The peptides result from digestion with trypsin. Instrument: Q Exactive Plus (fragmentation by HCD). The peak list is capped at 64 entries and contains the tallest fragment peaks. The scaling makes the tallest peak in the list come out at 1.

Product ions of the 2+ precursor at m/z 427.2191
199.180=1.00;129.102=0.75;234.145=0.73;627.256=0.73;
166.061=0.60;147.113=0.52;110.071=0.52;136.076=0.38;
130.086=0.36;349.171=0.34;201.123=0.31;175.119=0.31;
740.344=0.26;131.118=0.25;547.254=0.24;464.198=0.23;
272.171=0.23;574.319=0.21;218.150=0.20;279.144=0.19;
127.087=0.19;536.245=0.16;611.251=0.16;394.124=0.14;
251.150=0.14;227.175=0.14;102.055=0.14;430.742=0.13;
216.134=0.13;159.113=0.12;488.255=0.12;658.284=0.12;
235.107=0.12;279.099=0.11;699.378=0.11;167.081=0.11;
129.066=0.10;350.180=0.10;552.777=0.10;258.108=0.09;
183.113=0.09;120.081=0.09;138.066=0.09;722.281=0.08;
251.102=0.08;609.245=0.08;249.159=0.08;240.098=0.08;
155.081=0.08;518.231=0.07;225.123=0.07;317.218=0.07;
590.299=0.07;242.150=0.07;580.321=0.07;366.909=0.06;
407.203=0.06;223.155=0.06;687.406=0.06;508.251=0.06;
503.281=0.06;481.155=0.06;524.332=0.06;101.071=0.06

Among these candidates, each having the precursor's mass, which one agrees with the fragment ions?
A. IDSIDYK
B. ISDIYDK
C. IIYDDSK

Best fit: C

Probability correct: 99%
Fragment assignments: {"y1-H2O": 129.102, "y1-NH3": 130.086, "immonium Y": 136.076, "y1": 147.113, "a2": 199.180, "y2-H2O": 216.134, "b2": 227.175, "y2": 234.145, "y3": 349.171, "int(YDD)": 394.124, "y4": 464.198, "int(YDDS)": 481.155, "y5-H2O": 609.245, "y5": 627.256, "y6": 740.344}